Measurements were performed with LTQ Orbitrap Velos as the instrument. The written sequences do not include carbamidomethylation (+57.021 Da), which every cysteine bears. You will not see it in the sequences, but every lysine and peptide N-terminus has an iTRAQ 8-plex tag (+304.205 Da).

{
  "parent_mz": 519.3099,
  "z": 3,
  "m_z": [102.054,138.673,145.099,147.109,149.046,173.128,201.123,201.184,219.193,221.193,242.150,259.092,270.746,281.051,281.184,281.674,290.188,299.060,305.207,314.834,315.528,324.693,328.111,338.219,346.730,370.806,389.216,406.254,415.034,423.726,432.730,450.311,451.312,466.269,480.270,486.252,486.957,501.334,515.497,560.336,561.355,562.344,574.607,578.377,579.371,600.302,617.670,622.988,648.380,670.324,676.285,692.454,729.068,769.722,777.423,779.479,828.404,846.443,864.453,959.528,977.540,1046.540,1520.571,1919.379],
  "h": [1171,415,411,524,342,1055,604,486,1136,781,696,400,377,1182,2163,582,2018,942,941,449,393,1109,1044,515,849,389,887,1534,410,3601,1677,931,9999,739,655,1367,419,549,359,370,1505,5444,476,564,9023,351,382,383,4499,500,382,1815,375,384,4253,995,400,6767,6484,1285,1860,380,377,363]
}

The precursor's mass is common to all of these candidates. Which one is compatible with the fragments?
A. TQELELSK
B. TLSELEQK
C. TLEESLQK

Option C, TLEESLQK. The b and y ion matches total 2 for A, 5 for B and 11 for C.

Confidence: 0.99
Matched peaks: E immonium at 102.054, SL-CO internal at 173.128, SL internal at 201.123, LQ internal at 242.150, EE internal at 259.092, y2-NH3++ at 281.674, y2++ at 290.188, intact tag at 305.207, y3-NH3++ at 338.219, y3++ at 346.730, b1 at 406.254, y1 at 451.312, b2-H2O at 501.334, y2-H2O at 561.355, y2-NH3 at 562.344, y2 at 579.371, b3 at 648.380, y3 at 692.454, b4 at 777.423, y4 at 779.479, b5-H2O at 846.443, b5 at 864.453, b6-H2O at 959.528, b6 at 977.540